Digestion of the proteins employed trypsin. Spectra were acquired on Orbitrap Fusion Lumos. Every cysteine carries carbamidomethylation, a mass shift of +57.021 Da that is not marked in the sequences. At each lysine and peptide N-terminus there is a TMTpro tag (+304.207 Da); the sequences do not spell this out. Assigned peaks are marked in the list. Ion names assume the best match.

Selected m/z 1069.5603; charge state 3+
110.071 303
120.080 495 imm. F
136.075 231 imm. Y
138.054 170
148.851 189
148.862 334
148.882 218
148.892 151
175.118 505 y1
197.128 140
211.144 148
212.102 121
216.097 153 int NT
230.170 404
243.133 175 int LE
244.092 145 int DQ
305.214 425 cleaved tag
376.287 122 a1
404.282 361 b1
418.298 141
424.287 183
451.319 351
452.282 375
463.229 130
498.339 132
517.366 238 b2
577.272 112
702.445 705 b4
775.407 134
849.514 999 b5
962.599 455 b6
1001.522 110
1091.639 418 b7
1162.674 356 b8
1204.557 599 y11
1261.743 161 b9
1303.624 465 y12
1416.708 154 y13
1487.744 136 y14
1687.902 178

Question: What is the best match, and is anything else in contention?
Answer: VIGQFLEAVDQNTAIVGSTTGSNYYVR [99%]

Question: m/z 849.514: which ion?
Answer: m/z 849.514 is labelled b5, which refers to the first 5 residues (VIGQF), charge 1+.